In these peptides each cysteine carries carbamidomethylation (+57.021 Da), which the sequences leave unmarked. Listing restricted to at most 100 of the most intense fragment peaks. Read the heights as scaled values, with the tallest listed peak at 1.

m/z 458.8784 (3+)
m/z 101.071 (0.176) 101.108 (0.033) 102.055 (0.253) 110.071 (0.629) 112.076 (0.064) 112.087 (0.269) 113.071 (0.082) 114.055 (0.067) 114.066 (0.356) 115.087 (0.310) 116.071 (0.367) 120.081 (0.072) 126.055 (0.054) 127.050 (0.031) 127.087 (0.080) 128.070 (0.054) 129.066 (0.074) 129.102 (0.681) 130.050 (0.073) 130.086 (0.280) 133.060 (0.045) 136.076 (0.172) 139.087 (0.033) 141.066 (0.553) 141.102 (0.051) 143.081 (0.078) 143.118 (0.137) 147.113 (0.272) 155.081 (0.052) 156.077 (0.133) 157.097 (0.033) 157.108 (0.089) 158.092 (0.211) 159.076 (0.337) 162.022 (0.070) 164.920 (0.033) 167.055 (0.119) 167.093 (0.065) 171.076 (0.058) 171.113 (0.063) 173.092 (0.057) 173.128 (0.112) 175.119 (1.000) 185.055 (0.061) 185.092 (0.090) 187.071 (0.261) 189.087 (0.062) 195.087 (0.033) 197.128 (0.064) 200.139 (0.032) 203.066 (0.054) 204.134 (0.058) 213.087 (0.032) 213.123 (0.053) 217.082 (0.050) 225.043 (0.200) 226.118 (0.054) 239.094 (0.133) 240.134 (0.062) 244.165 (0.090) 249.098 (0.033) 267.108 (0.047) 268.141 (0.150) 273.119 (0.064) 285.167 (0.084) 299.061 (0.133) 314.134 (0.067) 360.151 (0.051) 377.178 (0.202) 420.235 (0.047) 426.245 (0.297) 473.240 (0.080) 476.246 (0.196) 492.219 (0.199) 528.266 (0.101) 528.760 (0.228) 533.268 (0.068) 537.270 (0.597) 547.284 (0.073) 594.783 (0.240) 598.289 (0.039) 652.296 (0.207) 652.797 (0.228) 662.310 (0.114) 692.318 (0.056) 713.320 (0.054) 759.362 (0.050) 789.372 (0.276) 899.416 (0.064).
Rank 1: ADDQRPSEVSDR
Certainty: 0.99
Modified residues: none
Formula: C53H87N19O24
Calculated monoisotopic mass: 1373.6171 Da
Mass error: -2.7 ppm
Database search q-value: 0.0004
Termini: one end was not made by the enzyme
What each peak is:
ion	m/z
imm(Q)	101.071
imm(E)	102.055
imm(R-NH3)	112.087
y1-H2O	157.108
y1-NH3	158.092
a2	159.076
y1	175.119
b2	187.071
y2-NH3	273.119
internal PSE	314.134
y3-NH3	360.151
y3	377.178
y8^2	473.240
y4	476.246
y9-H2O^2	528.266
y9-NH3^2	528.760
y9^2	537.270
y10^2	594.783
y11^2	652.296
y11^2+i	652.797
y6	692.318
y7	789.372

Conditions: Material from Rattus norvegicus was analysed. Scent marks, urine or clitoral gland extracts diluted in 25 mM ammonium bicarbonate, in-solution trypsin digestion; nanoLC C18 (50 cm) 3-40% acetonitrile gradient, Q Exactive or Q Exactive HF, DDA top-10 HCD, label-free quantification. Recorded for this sample: method: nanoLC-MS/MS, data-dependent acquisition, label-free. Digestion enzyme: trypsin.